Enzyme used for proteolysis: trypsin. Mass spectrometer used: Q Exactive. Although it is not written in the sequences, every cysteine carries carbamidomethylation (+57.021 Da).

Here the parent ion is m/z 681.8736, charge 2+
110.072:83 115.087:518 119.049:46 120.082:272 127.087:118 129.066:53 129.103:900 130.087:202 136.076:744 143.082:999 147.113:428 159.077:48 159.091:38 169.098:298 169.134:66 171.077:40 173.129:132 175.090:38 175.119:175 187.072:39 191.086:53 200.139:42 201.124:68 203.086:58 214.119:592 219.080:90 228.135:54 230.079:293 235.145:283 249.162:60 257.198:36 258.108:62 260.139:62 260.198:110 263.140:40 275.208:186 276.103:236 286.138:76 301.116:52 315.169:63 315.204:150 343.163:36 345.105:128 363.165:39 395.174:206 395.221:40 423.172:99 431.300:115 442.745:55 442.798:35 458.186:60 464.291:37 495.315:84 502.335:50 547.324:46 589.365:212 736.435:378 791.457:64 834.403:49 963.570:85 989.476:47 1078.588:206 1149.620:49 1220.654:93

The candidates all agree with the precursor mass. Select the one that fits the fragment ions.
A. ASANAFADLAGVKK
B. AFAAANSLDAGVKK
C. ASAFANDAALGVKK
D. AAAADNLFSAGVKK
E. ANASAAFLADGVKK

Result: D, AAAADNLFSAGVKK. Ion matches (b and y): 6 for A, 5 for B, 5 for C, 13 for D and 4 for E.

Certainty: almost certain
Annotation: 147.113 y1, 275.208 y2, 431.300 y4, 502.335 y5, 589.365 y6, 736.435 y7, 963.570 y9, 1078.588 y10, 1149.620 y11, 1220.654 y12, 143.082 b2, 214.119 b3, 989.476 b11, 129.103 y1-H2O, 130.087 y1-NH3, 257.198 y2-H2O, 115.087 a2, 129.066 int AG, 159.077 int SA, 187.072 int AD, 200.139 int NL-CO, 228.135 int NL, 230.079 int DN, 258.108 int AAD, 301.116 int ADN, 315.169 int SAGV, 343.163 int DNL, 363.165 int FSAG, 120.082 Imm-F